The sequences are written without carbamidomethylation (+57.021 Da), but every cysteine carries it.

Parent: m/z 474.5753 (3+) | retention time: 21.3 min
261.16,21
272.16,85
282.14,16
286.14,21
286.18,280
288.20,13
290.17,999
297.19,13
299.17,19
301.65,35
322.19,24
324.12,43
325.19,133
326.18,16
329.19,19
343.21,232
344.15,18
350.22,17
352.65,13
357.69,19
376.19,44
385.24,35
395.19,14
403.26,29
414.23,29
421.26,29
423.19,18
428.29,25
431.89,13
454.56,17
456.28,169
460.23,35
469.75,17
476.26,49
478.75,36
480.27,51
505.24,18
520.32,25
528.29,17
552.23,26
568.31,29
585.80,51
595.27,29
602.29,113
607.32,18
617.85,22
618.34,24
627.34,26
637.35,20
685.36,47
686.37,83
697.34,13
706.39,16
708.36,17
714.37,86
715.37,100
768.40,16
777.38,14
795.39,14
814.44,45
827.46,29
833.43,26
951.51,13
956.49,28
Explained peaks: 708.36 -> y(6), 795.39 -> y(7) +S, 627.34 -> b(6), 714.37 -> b(7) +S, 777.38 -> y(7)-H2O
Interpretation: LLVDEGSFVEDAK - low, 60% or something else - low, 40%
Observed mass: 1420.704 Da

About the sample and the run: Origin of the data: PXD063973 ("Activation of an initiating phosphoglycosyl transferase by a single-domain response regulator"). Sample organism: Myxococcus xanthus DK 1622. enzyme=trypsin. MS instrument: Orbitrap Exploris 480 | fragmentation: HCD.